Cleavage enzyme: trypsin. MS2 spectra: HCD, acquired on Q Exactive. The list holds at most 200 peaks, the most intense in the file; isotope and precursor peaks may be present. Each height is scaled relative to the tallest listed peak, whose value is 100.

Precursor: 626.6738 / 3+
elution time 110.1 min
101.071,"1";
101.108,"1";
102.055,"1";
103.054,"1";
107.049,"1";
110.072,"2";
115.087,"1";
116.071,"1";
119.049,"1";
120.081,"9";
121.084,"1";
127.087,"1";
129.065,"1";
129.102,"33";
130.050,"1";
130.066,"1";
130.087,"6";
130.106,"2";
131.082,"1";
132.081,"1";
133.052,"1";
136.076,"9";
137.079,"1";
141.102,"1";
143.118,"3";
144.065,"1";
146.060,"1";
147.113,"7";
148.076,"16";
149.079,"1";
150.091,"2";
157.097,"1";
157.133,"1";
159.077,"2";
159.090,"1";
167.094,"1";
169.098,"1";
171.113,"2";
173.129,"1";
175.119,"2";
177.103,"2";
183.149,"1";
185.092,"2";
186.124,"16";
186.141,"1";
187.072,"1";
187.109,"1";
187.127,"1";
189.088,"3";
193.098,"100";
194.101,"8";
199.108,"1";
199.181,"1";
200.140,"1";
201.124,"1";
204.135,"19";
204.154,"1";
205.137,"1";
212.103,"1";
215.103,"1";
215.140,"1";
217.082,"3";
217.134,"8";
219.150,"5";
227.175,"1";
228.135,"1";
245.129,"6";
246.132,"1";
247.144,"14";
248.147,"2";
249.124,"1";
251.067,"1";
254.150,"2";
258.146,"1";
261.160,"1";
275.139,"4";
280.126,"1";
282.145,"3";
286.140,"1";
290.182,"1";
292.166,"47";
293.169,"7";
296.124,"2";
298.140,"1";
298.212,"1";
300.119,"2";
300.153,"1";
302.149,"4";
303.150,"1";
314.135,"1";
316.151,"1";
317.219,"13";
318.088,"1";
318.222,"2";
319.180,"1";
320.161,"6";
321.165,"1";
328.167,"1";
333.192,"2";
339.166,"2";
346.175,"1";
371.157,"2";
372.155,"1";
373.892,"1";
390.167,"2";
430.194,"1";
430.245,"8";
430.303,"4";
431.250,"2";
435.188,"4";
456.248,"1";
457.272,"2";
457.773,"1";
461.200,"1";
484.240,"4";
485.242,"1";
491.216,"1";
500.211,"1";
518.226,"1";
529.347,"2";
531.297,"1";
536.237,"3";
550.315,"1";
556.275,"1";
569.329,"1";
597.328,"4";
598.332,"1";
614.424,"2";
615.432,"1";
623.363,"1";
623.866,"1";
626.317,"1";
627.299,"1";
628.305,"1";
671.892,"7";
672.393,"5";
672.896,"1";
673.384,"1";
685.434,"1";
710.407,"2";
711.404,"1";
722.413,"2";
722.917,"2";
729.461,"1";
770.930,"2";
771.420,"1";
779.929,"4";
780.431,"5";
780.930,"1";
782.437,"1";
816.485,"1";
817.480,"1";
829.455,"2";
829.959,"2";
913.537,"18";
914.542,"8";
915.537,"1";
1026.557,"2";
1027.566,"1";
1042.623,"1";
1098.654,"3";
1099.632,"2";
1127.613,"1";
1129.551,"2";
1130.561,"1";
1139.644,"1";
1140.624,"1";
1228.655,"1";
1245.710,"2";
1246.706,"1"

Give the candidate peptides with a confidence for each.
(cam)-YVDTPFGKPSDALILGK
Match probability: 85%

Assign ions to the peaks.
immonium K: 101.108
immonium F: 120.081
immonium F M+1: 121.084
y(1)-H2O: 129.102
y(1)-NH3: 130.087
immonium Y: 136.076
immonium Y M+1: 137.079
int. LG-CO: 143.118
y(1): 147.113
int. PS-CO: 157.097
int. DA-CO: 159.077
int. LG: 171.113
int. PS: 185.092
y(2)-H2O: 186.124
int. DA: 187.072
y(2)-NH3: 187.109
int. DT-CO: 189.088
a(1): 193.098
a(1) M+1: 194.101
int. TP: 199.108
int. LI-CO: 199.181
y(2): 204.135
y(2) M+1: 205.137
int. VD: 215.103
int. DT: 217.082
int. PF-CO: 217.134
int. LI: 227.175
int. PF: 245.129
int. PF M+1: 246.132
a(2): 292.166
a(2) M+1: 293.169
int. DTP-H2O: 296.124
int. VDT-H2O: 298.140
int. ALI: 298.212
int. PSD: 300.119
int. DAL: 300.153
b(2)-H2O: 302.149
b(2)-H2O M+1: 303.150
int. DTP: 314.135
int. VDT: 316.151
y(3): 317.219
y(3) M+1: 318.222
b(2): 320.161
b(2) M+1: 321.165
int. TPF-H2O: 328.167
int. FGK: 333.192
int. TPF: 346.175
int. PSDA: 371.157
int. PFGK: 430.245
y(4): 430.303
int. PFGK M+1: 431.250
b(3): 435.188
y(9)++: 457.272
y(9)++ M+1: 457.773
int. DTPF: 461.200
int. PSDAL: 484.240
int. PSDAL M+1: 485.242
b(4)-H2O: 518.226
b(4): 536.237
int. PSDALI: 597.328
int. PSDALI M+1: 598.332
y(6): 614.424
y(6) M+1: 615.432
y(12)++: 623.363
y(12)++ M+1: 623.866
y(13)++: 671.892
y(13)++ M+1: 672.393
y(13)++ M+2: 672.896
y(14)++: 722.413
y(14)++ M+1: 722.917
y(15)-H2O++: 770.930
y(15)-NH3++: 771.420
y(15)++: 779.929
y(15)++ M+1: 780.431
y(15)++ M+2: 780.930
y(8): 816.485
y(16)++: 829.455
y(16)++ M+1: 829.959
y(9): 913.537
y(9) M+1: 914.542
y(11): 1098.654

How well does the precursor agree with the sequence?
By calculation the m/z is 626.6718, which means an error of +3.2 ppm.

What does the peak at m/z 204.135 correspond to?
Ion: y(2). m/z: 204.135. Corresponds to the last 2 residues (GK), charge 1+.

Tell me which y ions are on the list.
y1, y2, y3, y4, y6, y8, y9, y11, y12, y13, y14, y15 and y16.